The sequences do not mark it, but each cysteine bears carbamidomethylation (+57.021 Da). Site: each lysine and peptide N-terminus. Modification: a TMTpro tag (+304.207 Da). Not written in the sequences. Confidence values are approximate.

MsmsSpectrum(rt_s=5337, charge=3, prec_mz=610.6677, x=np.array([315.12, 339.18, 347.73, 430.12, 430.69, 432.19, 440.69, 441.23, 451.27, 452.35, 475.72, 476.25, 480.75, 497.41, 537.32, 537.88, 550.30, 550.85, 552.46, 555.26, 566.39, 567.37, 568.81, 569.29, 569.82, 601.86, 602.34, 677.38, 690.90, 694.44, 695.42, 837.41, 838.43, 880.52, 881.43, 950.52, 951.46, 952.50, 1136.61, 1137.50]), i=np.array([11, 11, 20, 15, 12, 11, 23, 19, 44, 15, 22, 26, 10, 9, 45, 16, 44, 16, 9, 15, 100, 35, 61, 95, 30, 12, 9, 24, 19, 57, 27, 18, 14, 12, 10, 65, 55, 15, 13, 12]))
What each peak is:
  347.73 y3^2
  440.69 y4^2
  451.27 y1
  452.35 y1 13C
  476.25 b5^2
  497.41 y5^2
  550.30 a2
  566.39 y2
  567.37 y2 13C
  569.29 b6^2
  677.38 b3
  694.44 y3
  695.42 y3 13C
  837.41 b4
  880.52 y4
  950.52 b5
  1136.61 b6
Putative IDs:
  SWVCLWQDK (confidence 99%)
Monoisotopic mass: 1828.9791 Da
Mass error: +1.2 ppm
Share of listed intensity explained: 58%
Organism: Streptomyces formicae
Neutral mass: 1828.981 Da

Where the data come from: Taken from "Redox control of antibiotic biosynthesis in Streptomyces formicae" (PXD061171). In terms of species, the sample is from Streptomyces formicae. Sample details: material: whole-cell biomass; medium: SFM agar; time: 5 days growth. Enzyme used for proteolysis: trypsin. Mass spectrometer: Orbitrap Eclipse. Fragmentation method: CID. Fragment masses are of low resolution, good to about 0.5 m/z.